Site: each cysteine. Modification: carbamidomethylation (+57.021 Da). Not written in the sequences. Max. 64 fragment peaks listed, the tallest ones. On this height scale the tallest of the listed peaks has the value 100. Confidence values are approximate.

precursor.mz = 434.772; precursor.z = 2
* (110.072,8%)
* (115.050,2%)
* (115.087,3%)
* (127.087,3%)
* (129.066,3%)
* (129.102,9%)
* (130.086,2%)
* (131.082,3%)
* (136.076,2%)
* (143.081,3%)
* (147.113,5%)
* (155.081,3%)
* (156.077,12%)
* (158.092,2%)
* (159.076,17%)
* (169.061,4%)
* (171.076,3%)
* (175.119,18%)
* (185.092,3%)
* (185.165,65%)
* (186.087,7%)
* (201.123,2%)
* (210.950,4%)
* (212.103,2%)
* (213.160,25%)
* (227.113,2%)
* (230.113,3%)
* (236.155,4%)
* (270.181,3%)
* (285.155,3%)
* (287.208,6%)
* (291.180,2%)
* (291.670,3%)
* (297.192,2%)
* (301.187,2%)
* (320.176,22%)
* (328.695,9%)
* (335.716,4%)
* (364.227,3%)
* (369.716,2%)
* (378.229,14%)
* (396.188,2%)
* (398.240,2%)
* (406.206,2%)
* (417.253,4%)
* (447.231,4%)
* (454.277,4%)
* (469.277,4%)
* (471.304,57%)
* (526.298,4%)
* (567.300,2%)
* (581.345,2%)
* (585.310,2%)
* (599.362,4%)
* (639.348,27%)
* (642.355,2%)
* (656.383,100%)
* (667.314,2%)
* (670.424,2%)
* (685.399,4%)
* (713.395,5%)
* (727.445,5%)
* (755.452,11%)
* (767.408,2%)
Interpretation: LVGQPAKR
Reliability: 99%
Calculated mass: 867.5290 Da
Cleavages seen: 5 of 7
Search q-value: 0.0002
Species: Phaffia rhodozyma
Observed mass: 867.529 Da
What each peak is: 175.12 = y1 +R; 471.30 = y4 +PAK; 236.16 = y4++; 599.36 = y5 +Q; 656.38 = y6 +G; 328.70 = y6++; 755.45 = y7 +V; 378.23 = y7++; 213.16 = b2 +LV; 270.18 = b3 +G; 398.24 = b4 +Q; 158.09 = y1-NH3; 454.28 = y4-NH3; 291.67 = y5-NH3++; 369.72 = y7-NH3++; 185.17 = a2; 186.09 = internal GQ; 285.16 = internal VGQ; 297.19 = internal PAK

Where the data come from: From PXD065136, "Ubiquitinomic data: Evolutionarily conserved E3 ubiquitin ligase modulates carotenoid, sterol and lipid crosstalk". The sample under study is from Phaffia rhodozyma. The sample: strain: CBS 6938; genotype: wild type; material: cells; time: 12 h culture; extract: K-ε-GG ubiquitin remnant peptide enrichment. Cleavage enzyme: trypsin. MS2 spectra: HCD, acquired on Q Exactive HF-X.